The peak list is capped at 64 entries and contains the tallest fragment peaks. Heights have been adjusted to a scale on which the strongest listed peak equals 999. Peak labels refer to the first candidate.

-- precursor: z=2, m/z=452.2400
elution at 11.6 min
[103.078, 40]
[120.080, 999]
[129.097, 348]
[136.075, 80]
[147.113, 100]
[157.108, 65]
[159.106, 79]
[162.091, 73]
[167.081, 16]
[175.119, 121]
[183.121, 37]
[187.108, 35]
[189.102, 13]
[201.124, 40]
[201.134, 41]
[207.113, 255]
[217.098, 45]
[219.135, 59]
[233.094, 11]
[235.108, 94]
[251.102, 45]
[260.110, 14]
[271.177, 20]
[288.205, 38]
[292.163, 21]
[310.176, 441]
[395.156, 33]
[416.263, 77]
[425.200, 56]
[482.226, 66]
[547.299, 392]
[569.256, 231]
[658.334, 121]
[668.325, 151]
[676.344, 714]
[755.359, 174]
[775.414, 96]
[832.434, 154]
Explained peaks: y1 (175.119), y2 (288.205), y3 (416.263), y4 (547.299), y5 (676.344), y6 (775.414), y7 (832.434), y1-H2O (157.108), y2-NH3 (271.177), y5-H2O (658.334)
Ranked matches:
1) AGVEMQIR | 0.99
Modified residues: none | Intensity explained: 33% | Bonds covered: 7 of 7 | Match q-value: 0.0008 | Observed mass: 902.465 Da | Order not shown by the fragments: none

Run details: Digestion: trypsin.